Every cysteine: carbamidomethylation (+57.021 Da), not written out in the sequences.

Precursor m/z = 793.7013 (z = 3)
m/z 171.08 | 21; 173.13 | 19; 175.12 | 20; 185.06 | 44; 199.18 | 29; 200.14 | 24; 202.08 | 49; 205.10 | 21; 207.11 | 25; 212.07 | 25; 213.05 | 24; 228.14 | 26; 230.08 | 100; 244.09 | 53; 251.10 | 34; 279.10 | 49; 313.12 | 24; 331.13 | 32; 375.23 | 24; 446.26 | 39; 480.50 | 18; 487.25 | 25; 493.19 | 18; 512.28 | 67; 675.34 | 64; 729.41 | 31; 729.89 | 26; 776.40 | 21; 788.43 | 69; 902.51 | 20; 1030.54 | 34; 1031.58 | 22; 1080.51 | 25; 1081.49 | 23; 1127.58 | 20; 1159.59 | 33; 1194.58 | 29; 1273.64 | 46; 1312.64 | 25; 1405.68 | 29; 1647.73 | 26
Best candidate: DNTSSNINEMNEEIIYHIDK (confidence 90%)
PTMs: none | Calculated mass: 2378.0696 Da | Error: +5.2 ppm | Explained intensity: 49% | Bonds covered: 8 of 19 | Precursor neutral mass: 2378.082 Da | Residues whose order the peaks leave open: D1-N2, S4-M10, E12-I14, I18-K20
Identified fragments: 230.08 -> b_2, 788.43 -> y_6, 512.28 -> y_4, 675.34 -> y_5, 244.09 -> int NE, 202.08 -> a_2, 1273.64 -> y_10, 1159.59 -> y_9, 331.13 -> b_3, 228.14 -> int NI, 212.07 -> b_2-H2O, 200.14 -> int NI-CO, 213.05 -> b_2-NH3, 375.23 -> y_3, 313.12 -> b_3-H2O

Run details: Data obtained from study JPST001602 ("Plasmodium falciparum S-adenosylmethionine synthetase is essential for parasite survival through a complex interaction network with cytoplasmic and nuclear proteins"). Recorded for this sample: organism: Plasmodium falciparum; strain: NF54; extract: streptavidin pull-down of biotinylated proteins; method: nanoLC-MS/MS Orbitrap Exploris 480 DDA positive mode. Proteins were cut into peptides with trypsin. Fragmentation mode: HCD.